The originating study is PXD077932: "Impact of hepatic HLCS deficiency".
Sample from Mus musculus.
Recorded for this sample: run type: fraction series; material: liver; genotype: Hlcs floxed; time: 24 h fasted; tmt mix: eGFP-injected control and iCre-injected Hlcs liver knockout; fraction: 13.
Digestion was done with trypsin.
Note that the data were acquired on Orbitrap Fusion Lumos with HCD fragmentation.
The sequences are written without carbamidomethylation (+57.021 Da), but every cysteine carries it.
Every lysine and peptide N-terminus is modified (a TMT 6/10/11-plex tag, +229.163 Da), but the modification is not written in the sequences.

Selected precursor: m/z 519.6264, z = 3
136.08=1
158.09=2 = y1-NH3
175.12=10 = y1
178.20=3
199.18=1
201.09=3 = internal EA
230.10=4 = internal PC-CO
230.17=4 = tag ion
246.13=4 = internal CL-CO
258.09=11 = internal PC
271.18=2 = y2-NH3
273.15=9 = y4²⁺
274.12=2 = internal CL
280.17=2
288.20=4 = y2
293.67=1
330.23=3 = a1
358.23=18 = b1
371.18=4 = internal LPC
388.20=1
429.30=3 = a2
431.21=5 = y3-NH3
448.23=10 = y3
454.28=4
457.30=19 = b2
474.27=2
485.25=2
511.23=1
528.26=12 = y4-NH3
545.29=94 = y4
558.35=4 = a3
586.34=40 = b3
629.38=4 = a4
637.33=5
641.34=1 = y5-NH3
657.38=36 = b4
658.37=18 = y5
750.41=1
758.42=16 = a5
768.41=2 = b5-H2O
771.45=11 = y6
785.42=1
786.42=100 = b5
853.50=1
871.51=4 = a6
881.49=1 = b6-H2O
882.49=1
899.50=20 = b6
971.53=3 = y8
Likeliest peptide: QVEAELLPCLR (firm)
Modifications: only the fixed ones
Share of listed intensity explained: 94%
Bonds covered: 10 of 10
Stretches of unproven order: none